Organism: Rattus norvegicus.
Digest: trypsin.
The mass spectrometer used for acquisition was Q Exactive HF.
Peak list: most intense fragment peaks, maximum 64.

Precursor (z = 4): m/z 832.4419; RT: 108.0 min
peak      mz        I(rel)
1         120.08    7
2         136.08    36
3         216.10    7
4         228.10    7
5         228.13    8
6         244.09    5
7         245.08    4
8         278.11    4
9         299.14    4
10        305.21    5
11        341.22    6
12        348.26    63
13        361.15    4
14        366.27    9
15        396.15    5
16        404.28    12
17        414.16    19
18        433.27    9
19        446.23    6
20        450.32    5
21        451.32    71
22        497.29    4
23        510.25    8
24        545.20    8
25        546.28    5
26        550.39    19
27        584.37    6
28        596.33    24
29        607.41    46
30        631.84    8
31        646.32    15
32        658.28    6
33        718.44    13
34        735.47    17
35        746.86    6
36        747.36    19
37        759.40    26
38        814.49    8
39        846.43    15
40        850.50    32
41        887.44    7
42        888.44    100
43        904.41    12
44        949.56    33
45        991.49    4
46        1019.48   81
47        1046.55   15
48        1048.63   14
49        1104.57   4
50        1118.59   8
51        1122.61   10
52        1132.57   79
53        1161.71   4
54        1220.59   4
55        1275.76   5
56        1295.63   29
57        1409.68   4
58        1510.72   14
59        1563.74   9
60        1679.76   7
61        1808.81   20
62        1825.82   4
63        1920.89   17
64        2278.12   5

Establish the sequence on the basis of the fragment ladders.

In neutral form, the 4+ precursor at m/z 832.4419 has a mass of 3325.738 Da.

y ladder, starting at 19.018 for water plus a proton, read from the C-terminus:
y1 451.32: +432.30 = K(+304.21)
y2 550.39: +99.07 = V
y3 607.41: +57.02 = G
y4 735.47: +128.06 = Q
y5 850.50: +115.03 = D
y6 949.56: +99.06 = V
y7 1048.63: +99.07 = V
y8 1161.71: +113.08 = L/I
y9 1275.76: +114.05 = N
Delta (MH+ - last y): 2050.99 = an open gap

Series: b; read from: N-terminus; start: a proton (1.007):
b1 433.27: +432.26 = Q with the terminal +304.21
b2 596.33: +163.06 = Y
b3 759.40: +163.07 = Y
b4 888.44: +129.04 = E
b5 1019.48: +131.04 = M
b6 1132.57: +113.09 = L/I
b7 1295.63: +163.06 = Y
b8 1409.68: +114.05 = N
b9 1510.72: +101.04 = T
b(n) 1825.82: +315.10 = an open gap

Joining the ladders at b 1825.82 and y 1275.76: 226.17 = a gap consistent with L/I + L/I

Putting the steps together: [TMTpro]-QYYEMLYNT[gap 315.10][gap 226.17]NLVVDQGVK[TMTpro]. This is not a full sequence. L = Leu or Ile.

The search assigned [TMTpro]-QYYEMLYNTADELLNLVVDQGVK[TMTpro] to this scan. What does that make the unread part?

ADE weighs 315.107, for the gap of 315.10.
LL weighs 226.168, for the gap of 226.17.
Peptide mass: 3325.740 Da (calculated).

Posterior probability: 0.99
Identified fragments: {"451.32": "y1", "550.39": "y2", "607.41": "y3", "735.47": "y4", "850.50": "y5", "949.56": "y6", "1048.63": "y7", "1161.71": "y8", "1275.76": "y9", "433.27": "b1", "596.33": "b2", "759.40": "b3", "888.44": "b4", "1019.48": "b5", "1132.57": "b6", "1295.63": "b7", "1409.68": "b8", "1510.72": "b9", "1825.82": "b12", "718.44": "y4-17", "1563.74": "b10-18", "1679.76": "b11-17", "1808.81": "b12-17", "1920.89": "b13-18", "991.49": "a5", "1104.57": "a6", "216.10": "internal NT", "228.13": "internal LN", "244.09": "internal DQ", "245.08": "internal DE", "278.11": "internal YN", "341.22": "internal LLN", "136.08": "imm. Y", "305.21": "intact tag"}